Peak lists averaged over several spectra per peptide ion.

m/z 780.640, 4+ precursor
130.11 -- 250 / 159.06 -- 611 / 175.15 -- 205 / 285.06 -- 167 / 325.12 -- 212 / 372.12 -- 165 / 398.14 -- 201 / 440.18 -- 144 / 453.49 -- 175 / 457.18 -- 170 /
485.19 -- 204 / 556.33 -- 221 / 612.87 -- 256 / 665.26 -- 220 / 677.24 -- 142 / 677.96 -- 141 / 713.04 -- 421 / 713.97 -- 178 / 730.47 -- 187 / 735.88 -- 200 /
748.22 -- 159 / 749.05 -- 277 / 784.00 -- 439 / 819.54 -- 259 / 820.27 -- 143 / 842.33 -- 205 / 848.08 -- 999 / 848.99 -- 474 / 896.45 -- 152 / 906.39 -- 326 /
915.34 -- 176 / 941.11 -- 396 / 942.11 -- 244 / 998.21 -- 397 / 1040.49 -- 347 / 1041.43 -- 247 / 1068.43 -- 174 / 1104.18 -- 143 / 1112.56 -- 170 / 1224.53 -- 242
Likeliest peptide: AGN(+0.98)GAIVESDPLNWGAAAAELAGSHLDEVKR
Reliability: 98%
Mods: deamidation on N3
Calculated monoisotopic mass: 3118.5320 Da
Source protein: Phenylalanine/tyrosine ammonia-lyase (PAL1, Q8VXG7)
Residues: 2-32
Organism: Zea mays
Assignments:
130.11 -- 250 ? / 159.06 -- 611 imm(W) / 175.15 -- 205 y1 / 285.06 -- 167 y2-H2O / 325.12 -- 212 ? / 372.12 -- 165 b5 / 398.14 -- 201 ? / 440.18 -- 144 ? / 453.49 -- 175 ? / 457.18 -- 170 a6 /
485.19 -- 204 b6 / 556.33 -- 221 y10++ or a7 / 612.87 -- 256 y11++ / 665.26 -- 220 ? / 677.24 -- 142 y12++ / 677.96 -- 141 ? / 713.04 -- 421 y13++ or b8 / 713.97 -- 178 ? / 730.47 -- 187 ? / 735.88 -- 200 y21+++ /
748.22 -- 159 ? / 749.05 -- 277 ? / 784.00 -- 439 y15++ / 819.54 -- 259 y16++ / 820.27 -- 143 ? / 842.33 -- 205 ? / 848.08 -- 999 y17++ / 848.99 -- 474 ? / 896.45 -- 152 y7 / 906.39 -- 326 ? /
915.34 -- 176 b10 / 941.11 -- 396 y18++ / 942.11 -- 244 ? / 998.21 -- 397 y19++ / 1040.49 -- 347 y9 / 1041.43 -- 247 y9 M+1 / 1068.43 -- 174 ? / 1104.18 -- 143 ? / 1112.56 -- 170 b24++ / 1224.53 -- 242 y11

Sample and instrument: The sample analysed here came from Zea mays. Fragmentation by HCD. Fragment masses are of low resolution, good to about 0.5 m/z.